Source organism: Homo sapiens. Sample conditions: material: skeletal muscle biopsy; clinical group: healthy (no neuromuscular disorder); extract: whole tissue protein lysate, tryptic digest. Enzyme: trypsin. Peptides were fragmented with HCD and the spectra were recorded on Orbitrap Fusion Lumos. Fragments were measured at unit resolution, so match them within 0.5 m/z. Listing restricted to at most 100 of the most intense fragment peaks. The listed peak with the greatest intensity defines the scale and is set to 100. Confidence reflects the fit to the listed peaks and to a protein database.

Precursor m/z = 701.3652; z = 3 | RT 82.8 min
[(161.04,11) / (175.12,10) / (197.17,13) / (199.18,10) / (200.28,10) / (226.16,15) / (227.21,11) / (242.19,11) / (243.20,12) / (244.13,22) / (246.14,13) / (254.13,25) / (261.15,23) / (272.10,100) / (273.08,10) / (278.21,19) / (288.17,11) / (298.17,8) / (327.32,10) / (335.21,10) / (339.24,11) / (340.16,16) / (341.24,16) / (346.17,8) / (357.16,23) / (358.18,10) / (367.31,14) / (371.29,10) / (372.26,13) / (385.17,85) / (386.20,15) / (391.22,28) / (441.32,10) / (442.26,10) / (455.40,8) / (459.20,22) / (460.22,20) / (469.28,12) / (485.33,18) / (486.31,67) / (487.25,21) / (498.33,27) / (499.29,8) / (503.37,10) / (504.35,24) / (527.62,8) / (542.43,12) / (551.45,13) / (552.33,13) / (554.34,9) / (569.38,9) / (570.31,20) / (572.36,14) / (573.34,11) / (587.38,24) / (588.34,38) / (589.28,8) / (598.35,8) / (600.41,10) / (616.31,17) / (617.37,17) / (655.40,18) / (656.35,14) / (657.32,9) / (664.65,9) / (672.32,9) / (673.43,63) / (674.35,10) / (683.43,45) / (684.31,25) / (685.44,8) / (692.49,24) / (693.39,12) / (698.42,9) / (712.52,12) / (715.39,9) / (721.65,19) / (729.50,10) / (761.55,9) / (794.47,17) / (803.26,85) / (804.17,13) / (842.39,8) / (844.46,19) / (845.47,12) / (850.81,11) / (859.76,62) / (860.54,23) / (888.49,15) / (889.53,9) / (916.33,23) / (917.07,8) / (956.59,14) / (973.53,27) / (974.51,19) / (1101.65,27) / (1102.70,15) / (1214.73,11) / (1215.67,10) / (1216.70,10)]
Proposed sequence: [Formyl]-DQLIYNLLKEEQTPQNK
Conf.: 85%
Competing matches: anything else, 15%
Formula: C92H148N24O32 | Monoisotopic mass: 2101.0691 Da | Error: +2.2 ppm | Explained intensity: 47% | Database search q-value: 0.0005 | Source protein: L-lactate dehydrogenase A chain (LDHA, P00338) | Measured neutral mass: 2101.074 Da | Residues the ladder does not order: D1-Q2, P14-Q15, N16-K17
Labelled peaks: y(2)-H2O+ = 243.20, a(2)+ or y(2)-NH3+ = 244.13, b(2)-H2O+ = 254.13, y(2)+ = 261.15, b(2)+ = 272.10, y(3)-H2O+ = 371.29, y(3)-NH3+ = 372.26, b(3)+ = 385.17, b(3)+ M+1 = 386.20, y(4)-NH3+ = 469.28, y(4)+ = 486.31, b(4)+ = 498.33, b(4)+ M+1 = 499.29, y(9)++ = 551.45, y(5)-H2O+ = 569.38, y(5)-NH3+ = 570.31, y(5)+ = 587.38, y(11)++ = 664.65, y(6)-NH3+ = 698.42, y(6)+ = 715.39, y(12)++ = 721.65, y(13)++ = 803.26, y(7)+ = 844.46, y(7)+ M+1 = 845.47, y(14)++ = 859.76, b(7)+ = 888.49, b(7)+ M+1 = 889.53, y(15)++ = 916.33, y(8)+ = 973.53, y(8)+ M+1 = 974.51, y(9)+ = 1101.65, y(9)+ M+1 = 1102.70, y(10)+ = 1214.73, y(10)+ M+1 = 1215.67